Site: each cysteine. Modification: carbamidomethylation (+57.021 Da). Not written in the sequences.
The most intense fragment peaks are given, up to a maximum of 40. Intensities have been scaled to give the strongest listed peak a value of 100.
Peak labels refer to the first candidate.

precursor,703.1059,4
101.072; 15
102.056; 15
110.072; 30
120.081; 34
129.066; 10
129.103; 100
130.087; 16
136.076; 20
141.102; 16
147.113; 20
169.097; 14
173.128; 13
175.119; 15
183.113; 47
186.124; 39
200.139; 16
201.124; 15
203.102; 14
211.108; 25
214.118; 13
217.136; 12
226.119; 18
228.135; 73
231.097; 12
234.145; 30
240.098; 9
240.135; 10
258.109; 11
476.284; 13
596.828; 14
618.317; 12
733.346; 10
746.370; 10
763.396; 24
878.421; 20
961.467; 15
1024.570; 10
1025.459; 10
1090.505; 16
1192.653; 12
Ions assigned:
* 147.113 = y1
* 234.145 = y2
* 476.284 = y4
* 763.396 = y7
* 878.421 = y8
* 1025.459 = y9
* 228.135 = b2
* 129.103 = y1-H2O
* 130.087 = y1-NH3
* 746.370 = y7-NH3
* 1090.505 = y10-CH4SO
* 211.108 = b2-NH3
* 200.139 = a2
* 101.072 = imm. Q
* 102.056 = imm. E
Likeliest peptide: LNVTEQEKIDKLMIEM[Oxidation]DGTENKSK
Certainty: 0.85
Alternative assignments: LNVTEQEKIDKLM[Oxidation]IEMDGTENKSK (prob. 0.05)
The fragments leave the site open.
Chemical formula: C117H201N31O44S2
Calculated monoisotopic mass: 2808.3885 Da
Backbone bonds with an ion: 7 of 23
From protein: Alpha-enolase (ENO1, P06733)
Residues: 82-105

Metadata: Species sampled: Homo sapiens. The proteins had been digested by trypsin. The data were collected using HCD fragmentation.